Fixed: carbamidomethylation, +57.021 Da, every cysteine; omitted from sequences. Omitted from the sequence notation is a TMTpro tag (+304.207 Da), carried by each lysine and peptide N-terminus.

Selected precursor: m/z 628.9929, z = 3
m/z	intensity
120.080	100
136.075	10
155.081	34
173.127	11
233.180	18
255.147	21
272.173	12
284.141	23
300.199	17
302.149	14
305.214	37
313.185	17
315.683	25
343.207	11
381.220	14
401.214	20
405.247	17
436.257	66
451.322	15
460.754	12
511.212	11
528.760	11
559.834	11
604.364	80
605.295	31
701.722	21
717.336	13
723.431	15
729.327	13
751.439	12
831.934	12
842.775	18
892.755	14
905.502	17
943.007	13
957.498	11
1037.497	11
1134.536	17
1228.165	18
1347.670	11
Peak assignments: [(272.173, "y2"), (343.207, "y3"), (605.295, "y5"), (1037.497, "y9"), (1134.536, "y10"), (604.364, "b3"), (751.439, "b4"), (905.502, "b6"), (255.147, "y2-NH3"), (302.149, "int FPG"), (120.080, "immonium F"), (305.214, "tag ion")]
Best hit: ALDFPGFLDMMAPR
Conf.: confident
Modifications: only the fixed ones | Formula: C80[13C]7H134N18[15N]2O22S2 | Calculated monoisotopic mass: 1883.9599 Da | Intensity explained: 42% | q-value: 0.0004 | From protein: F-BAR and double SH3 domains protein 1 (FCHSD1, Q86WN1) | Protein's organism: Homo sapiens | Neutral mass: 1883.957 Da

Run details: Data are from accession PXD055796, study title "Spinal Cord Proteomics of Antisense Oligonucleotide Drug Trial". Sample species: Homo sapiens. Sample conditions: run type: fraction series; material: spinal cord tissue; extract: high-pH reversed-phase peptide fraction; fraction: 23. Digestion of the proteins employed trypsin. Spectra were recorded on Orbitrap Astral using HCD fragmentation.